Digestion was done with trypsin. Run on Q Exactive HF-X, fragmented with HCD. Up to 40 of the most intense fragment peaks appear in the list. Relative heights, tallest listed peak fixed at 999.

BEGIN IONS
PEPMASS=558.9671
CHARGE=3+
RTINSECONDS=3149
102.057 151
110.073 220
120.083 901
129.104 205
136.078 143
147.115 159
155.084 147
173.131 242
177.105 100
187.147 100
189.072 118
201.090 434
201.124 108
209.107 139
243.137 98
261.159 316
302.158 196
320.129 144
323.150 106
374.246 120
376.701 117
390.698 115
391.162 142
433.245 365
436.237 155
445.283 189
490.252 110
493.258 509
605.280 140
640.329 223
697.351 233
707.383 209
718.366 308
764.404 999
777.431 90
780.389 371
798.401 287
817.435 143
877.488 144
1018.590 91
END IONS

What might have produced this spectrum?
HANIGFGTIGFDALNK (secure)

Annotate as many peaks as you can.
y1 147.115; y2 261.159; y3 374.246; y4 445.283; y6 707.383; y7 764.404; y8 877.488; b2 209.107; b3 323.150; b4 436.237; b5 493.258; b6 640.329; b7 697.351; b8 798.401; y1-H2O 129.104; b8-H2O 780.389; b8-H2O^2+ 390.698; int GFD 320.129; imm H 110.073; imm F 120.083
Further peaks fit a co-eluting peptide: MGLVLDMSPR/2 at m/z 559.80, with b2 189.072; b3 302.158; y4 490.252; y5 605.280; y6 718.366; y7 817.435